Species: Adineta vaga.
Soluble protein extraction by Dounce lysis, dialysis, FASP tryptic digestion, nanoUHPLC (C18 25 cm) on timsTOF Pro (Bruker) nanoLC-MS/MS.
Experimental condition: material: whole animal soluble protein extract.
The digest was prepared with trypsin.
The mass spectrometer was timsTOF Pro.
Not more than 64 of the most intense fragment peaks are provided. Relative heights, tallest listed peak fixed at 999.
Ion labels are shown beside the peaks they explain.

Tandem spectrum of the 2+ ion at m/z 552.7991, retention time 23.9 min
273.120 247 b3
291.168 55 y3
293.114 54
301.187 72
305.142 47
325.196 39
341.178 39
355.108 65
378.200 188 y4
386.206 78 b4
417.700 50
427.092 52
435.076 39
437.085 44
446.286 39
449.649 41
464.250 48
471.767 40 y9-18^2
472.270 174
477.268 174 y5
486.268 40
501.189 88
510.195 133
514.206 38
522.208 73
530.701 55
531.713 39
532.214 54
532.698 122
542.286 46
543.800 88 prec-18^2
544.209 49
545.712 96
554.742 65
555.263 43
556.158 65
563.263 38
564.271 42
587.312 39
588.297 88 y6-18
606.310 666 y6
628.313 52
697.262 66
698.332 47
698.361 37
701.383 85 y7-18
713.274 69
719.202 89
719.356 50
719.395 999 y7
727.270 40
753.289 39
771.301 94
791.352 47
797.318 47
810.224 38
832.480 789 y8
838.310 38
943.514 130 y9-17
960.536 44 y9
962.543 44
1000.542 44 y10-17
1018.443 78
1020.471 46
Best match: SGQILEVSGSK (99%)
Elemental formula: C46H81N13O18; Theoretical neutral mass: 1103.5823 Da; Explained intensity: 57%; Bonds covered: 7 of 10; Measured neutral mass: 1103.584 Da; Order not fixed by the main ion series: S1-G2, G9-K11